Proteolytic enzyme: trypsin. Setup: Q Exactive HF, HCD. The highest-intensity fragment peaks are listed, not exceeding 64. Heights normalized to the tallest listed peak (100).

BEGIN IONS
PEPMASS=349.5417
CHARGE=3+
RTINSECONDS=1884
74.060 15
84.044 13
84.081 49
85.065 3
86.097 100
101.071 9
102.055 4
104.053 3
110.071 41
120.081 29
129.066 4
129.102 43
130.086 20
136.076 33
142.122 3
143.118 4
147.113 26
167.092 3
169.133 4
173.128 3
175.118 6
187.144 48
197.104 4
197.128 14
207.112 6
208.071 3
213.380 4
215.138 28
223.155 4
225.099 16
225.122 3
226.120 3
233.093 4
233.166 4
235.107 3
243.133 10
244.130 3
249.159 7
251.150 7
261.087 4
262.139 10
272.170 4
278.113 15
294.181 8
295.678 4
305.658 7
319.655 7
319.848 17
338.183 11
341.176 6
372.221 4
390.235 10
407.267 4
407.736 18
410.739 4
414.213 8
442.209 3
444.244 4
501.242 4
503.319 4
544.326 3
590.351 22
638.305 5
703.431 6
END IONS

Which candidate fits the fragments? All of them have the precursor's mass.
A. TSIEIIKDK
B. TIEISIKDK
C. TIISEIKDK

TIEISIKDK, listed as B. Matched b and y ion counts: 5 for A, 9 for B and 6 for C.

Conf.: near certain
Assignments: 74.060 [y1++], 84.044 [immonium E-H2O], 84.081 [immonium K-NH3], 86.097 [immonium L/I], 102.055 [immonium E], 129.102 [y1-H2O], 130.086 [y1-NH3], 147.113 [y1], 187.144 [a2], 197.128 [b2-H2O], 215.138 [b2], 225.122 [int(IE-H2O)], 243.133 [int(IE)], 244.130 [y2-H2O], 262.139 [y2], 295.678 [y5++], 372.221 [y3-H2O], 390.235 [y3], 407.736 [y7-H2O++], 444.244 [int(SIKD)], 503.319 [y4], 590.351 [y5], 703.431 [y6]
Probably co-isolated: SHLYHLFK/3 at m/z 348.86, with 225.099 [b2], 294.181 [y2], 338.183 [b3], 407.267 [y3], 501.242 [b4], 544.326 [y4], 638.305 [b5]